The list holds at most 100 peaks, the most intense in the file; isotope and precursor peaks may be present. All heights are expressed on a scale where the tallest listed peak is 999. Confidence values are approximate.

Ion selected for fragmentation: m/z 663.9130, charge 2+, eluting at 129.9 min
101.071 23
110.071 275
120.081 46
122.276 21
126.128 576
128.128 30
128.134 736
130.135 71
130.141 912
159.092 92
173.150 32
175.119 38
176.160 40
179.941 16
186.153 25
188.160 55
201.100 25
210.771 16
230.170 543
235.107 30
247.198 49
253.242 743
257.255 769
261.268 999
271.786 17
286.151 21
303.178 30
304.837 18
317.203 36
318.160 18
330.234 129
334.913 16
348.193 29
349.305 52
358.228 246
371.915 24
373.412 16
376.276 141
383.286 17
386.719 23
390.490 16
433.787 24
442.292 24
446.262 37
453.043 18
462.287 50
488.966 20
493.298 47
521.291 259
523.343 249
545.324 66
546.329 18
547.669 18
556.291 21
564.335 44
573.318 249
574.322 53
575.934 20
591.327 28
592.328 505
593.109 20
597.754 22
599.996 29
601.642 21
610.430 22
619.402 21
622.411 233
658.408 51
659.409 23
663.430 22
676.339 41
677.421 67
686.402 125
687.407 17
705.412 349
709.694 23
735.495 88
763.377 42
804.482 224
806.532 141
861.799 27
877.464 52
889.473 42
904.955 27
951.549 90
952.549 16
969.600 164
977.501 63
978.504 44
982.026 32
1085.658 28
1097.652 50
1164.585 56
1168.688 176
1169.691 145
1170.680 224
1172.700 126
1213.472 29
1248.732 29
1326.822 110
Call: [TMT6plex]-QYAIVFK[TMT6plex] (99%)
Precursor mass error: +0.1 ppm
Backbone bonds with an ion: 6 of 6
Peak identities: 101.071: immonium Q, 120.081: immonium F, 126.128: reporter, 128.128: reporter, 128.134: reporter, 130.135: reporter, 130.141: reporter, 230.170: tag ion, 330.234: a1, 348.193: internal YAI, 358.228: b1, 376.276: y1, 493.298: a2, 521.291: b2, 523.343: y2, 564.335: a3, 592.328: b3, 622.411: y3, 677.421: a4, 705.412: b4, 735.495: y4, 804.482: b5, 806.532: y5, 951.549: b6, 952.549: b6+i, 969.600: y6, 1326.822: p
Probably mixed in: [TMT6plex]-SQQIHWTLSPFEQR/3 at m/z 662.68, with 175.119: y1, 303.178: y2, 573.318: b3, 676.339: y5, 686.402: b4, 763.377: y6, 977.501: y8

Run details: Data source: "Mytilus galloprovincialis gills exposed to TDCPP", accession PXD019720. Sample source (organism): Mytilus galloprovincialis. The sample: run type: fraction series; material: gills; mixed conditions: control, solvent control (acetone) and TDCPP 10 µg/L at 7 and 28 days; extract: high pH reversed-phase peptide fraction; fraction: fraction 7. The proteins underwent trypsin digestion. Spectra from LTQ Orbitrap Elite.